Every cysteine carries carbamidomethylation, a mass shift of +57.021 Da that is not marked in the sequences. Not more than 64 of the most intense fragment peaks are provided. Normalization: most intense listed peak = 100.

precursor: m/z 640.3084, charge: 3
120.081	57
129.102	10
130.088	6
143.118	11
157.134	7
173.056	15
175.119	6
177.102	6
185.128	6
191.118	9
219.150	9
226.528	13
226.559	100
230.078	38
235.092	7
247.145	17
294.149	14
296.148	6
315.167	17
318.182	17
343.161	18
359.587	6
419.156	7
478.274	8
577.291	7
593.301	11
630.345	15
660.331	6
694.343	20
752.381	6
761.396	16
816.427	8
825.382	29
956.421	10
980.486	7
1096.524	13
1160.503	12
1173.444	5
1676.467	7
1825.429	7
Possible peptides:
1) DGGIVFAVGFMMTDALM(+15.99)K - 99%
Modified residues: oxidation on M17 | Theoretical neutral mass: 1917.9039 Da | Error: -0.3 ppm | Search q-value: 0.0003 | Protein's organism: Fervidobacterium gondwanense | Measured neutral mass: 1917.903 Da | Residues whose order the peaks leave open: D1-G2, V5-A7, A15-L16, M17-K18
Peak assignments:
120.081	57 (imm(F))
129.102	10 (y1-H2O)
130.088	6 (y1-NH3)
143.118	11 (?)
157.134	7 (internal-AL-CO)
173.056	15 (b2)
175.119	6 (?)
177.102	6 (?)
185.128	6 (internal-AL)
191.118	9 (?)
219.150	9 (internal-VF-CO)
226.528	13 (?)
226.559	100 (?)
230.078	38 (b3)
235.092	7 (?)
247.145	17 (internal-VF)
294.149	14 (y2)
296.148	6 (?)
315.167	17 (a4)
318.182	17 (internal-VFA)
343.161	18 (b4)
359.587	6 (?)
419.156	7 (?)
478.274	8 (y4)
577.291	7 (?)
593.301	11 (y5)
630.345	15 (y6-CH4SO)
660.331	6 (b7)
694.343	20 (y6)
752.381	6 (?)
761.396	16 (?)
816.427	8 (b9)
825.382	29 (y7)
956.421	10 (y8)
980.486	7 (?)
1096.524	13 (y10-CH4SO)
1160.503	12 (y10)
1173.444	5 (?)
1676.467	7 (?)
1825.429	7 (?)

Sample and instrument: The sample was prepared from Fervidobacterium gondwanense DSM 13020. Sample conditions: strain: DSM 13020; genome: CP126501. Protease for the digest: trypsin. Instrument of acquisition: Orbitrap Exploris 480.